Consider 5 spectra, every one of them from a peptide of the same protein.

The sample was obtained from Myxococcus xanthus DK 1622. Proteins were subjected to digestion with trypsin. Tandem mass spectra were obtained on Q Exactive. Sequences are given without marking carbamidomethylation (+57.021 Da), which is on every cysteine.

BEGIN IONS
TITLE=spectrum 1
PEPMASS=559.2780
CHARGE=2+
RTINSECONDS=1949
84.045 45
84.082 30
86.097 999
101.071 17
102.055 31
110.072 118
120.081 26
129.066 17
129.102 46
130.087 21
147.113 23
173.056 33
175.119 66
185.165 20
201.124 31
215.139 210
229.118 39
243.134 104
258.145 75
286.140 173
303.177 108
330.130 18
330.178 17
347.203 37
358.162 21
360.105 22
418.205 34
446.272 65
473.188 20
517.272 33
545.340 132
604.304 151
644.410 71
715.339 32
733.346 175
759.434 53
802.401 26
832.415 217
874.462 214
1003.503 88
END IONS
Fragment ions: y1+ 175.119, y3+ 303.177, y4+ 418.205, y5+ 517.272, y6+ 604.304, y7+ 733.346, y8+ 832.415, b2+ 173.056, b3+ 286.140, y7-H2O+ 715.339, a3+ 258.145, int AG-CO 101.071, int AG 129.066, int VE-CO 201.124, int VE 229.118, E-H2O immonium 84.045, L/I immonium 86.097, E immonium 102.055
First choice: DGIVESVDAGR - confident
Probably mixed in: IEDDVVVTAR (2+), giving b2+ 243.134, y3+ 347.203, b3+ 358.162, y4+ 446.272, b4+ 473.188, y5+ 545.340, y6+ 644.410, y7+ 759.434, y8+ 874.462, y9+ 1003.503

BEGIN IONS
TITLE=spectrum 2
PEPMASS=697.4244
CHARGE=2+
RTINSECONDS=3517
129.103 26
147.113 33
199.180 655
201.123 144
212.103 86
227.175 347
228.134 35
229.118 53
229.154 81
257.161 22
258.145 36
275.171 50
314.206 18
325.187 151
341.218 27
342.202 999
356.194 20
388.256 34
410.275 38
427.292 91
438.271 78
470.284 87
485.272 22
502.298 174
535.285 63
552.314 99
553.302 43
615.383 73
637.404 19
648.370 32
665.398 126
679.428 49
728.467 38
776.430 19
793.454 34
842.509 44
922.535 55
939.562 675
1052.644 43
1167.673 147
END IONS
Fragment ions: y1+ 147.113, y2+ 275.171, y3+ 388.256, y4+ 502.298, y5+ 615.383, y6+ 728.467, y7+ 842.509, y8+ 939.562, y8++ 470.284, y9+ 1052.644, y10+ 1167.673, b2+ 227.175, b3+ 342.202, y1-H2O+ 129.103, y2-H2O+ 257.161, y2-NH3+ 258.145, y4-NH3+ 485.272, y8-NH3+ 922.535, b6-H2O+ 648.370, a2+ 199.180, a3+ 314.206, int ID-CO 201.123, int PN 212.103, int NL 228.134, int ID 229.118, int IPN 325.187, int NLI 341.218, int NIQ 356.194, int IPNL 438.271, int PNLIN 552.314, int PNLINI 665.398
First choice: IIDIPNLINIQK - confident

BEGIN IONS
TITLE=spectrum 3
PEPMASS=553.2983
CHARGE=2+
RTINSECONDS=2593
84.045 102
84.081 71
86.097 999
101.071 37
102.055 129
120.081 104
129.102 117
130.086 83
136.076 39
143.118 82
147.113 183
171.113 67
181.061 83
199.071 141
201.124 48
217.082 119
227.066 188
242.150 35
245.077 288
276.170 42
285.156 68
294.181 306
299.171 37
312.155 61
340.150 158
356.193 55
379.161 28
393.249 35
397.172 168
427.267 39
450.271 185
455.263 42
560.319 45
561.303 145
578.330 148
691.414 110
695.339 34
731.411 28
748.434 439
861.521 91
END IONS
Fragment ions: y1+ 147.113, y2+ 294.181, y3+ 393.249, y4+ 450.271, y5+ 578.330, y6+ 691.414, y7+ 748.434, y8+ 861.521, b2+ 245.077, y1-H2O+ 129.102, y1-NH3+ 130.086, y2-H2O+ 276.170, y5-NH3+ 561.303, y7-NH3+ 731.411, b2-H2O+ 227.066, b3-H2O+ 340.150, b4-H2O+ 397.172, b7-H2O+ 695.339, a1+ 102.055, a2+ 217.082, int LG-CO 143.118, int LG 171.113, int LQ 242.150, int QGV 285.156, int GLQ 299.171, int GLQG 356.193, E-H2O immonium 84.045, K-NH3 immonium 84.081, L/I immonium 86.097, Q immonium 101.071, F immonium 120.081
First choice: EDLGLQGVFK - confident

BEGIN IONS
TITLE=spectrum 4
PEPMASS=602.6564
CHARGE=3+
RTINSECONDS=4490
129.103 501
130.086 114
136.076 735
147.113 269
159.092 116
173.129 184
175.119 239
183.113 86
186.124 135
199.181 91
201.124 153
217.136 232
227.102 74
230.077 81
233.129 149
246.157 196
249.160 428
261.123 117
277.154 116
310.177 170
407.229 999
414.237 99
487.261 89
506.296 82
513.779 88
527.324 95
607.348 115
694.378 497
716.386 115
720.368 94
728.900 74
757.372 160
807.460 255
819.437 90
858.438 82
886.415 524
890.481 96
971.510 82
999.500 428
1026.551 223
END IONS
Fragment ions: y1+ 147.113, y2+ 310.177, y3+ 407.229, y4+ 506.296, y5+ 607.348, y6+ 694.378, y7+ 807.460, b2+ 186.124, b4+ 414.237, b5+ 527.324, b7+ 757.372, b8+ 886.415, b9+ 999.500, y1-H2O+ 129.103, y1-NH3+ 130.086, a9+ 971.510, int LS-CO 173.129, int LS-H2O 183.113, int LS 201.124, int PY-CO 233.129, int PY 261.123, Y immonium 136.076
First choice: KGDILDDELLSTVPYK - confident

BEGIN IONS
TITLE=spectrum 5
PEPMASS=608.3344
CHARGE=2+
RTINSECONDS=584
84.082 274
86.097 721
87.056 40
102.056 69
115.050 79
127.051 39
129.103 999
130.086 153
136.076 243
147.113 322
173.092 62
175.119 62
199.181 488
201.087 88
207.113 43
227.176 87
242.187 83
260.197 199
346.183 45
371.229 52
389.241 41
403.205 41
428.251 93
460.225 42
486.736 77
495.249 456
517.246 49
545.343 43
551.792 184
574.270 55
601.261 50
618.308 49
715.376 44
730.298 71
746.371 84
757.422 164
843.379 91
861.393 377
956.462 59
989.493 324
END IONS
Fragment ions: y1+ 147.113, y2+ 260.197, y3+ 389.241, y5+ 618.308, y6+ 746.371, y7+ 861.393, y8+ 989.493, y8++ 495.249, y9++ 551.792, b2+ 227.176, b8+ 956.462, y1-H2O+ 129.103, y1-NH3+ 130.086, y2-H2O+ 242.187, y3-H2O+ 371.229, y7-H2O+ 843.379, y8-NH3++ 486.736, a2+ 199.181, K-NH3 immonium 84.082, L/I immonium 86.097, N immonium 87.056, E immonium 102.056
First choice: LLKDQNDEIK - confident

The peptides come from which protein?
DNA-directed RNA polymerase subunit beta (rpoB, Q1D7U3).

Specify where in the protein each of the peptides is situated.
IIDIPNLINIQK (21-32), EDLGLQGVFK (49-58), DGIVESVDAGR (743-753), LLKDQNDEIK (979-988), KGDILDDELLSTVPYK (1022-1037).

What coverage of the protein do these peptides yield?
4%, that is 59 of 1408 residues.